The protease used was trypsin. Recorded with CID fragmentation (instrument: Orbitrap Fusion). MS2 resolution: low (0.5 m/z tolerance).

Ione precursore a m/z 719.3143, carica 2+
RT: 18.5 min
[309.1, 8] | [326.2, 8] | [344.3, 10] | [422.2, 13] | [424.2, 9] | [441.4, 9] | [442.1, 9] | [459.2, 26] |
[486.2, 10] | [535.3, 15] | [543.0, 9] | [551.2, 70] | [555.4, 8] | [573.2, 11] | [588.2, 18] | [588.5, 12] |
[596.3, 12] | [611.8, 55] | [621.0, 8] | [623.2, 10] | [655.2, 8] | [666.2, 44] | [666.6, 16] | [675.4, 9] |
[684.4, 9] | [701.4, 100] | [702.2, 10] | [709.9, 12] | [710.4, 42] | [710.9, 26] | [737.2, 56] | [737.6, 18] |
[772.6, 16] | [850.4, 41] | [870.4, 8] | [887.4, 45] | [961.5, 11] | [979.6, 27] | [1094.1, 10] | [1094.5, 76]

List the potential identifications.
- TNKDELADEC[+57.0215]SR: very high, 99%

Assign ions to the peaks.
b(3)-18 = 326.2 | b(3) = 344.3 | y(3) = 422.2 | b(4)-18 = 441.4 | b(4)-17 = 442.1 | b(4) = 459.2 | y(4) = 551.2 | b(5) = 588.2 | y(10)^2 = 611.8 | y(5) = 666.2 | b(6)-17 = 684.4 | b(6) = 701.4 | b(6) isotope = 702.2 | prec-18^2 = 710.4 | y(6) = 737.2 | b(7) = 772.6 | y(7) = 850.4 | b(8)-17 = 870.4 | b(8) = 887.4 | y(8)-18 = 961.5 | y(8) = 979.6 | y(9) = 1094.5

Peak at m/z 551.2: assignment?
Peak m/z 551.2 -> y(4): the last 4 residues (ECSR), charge 1+.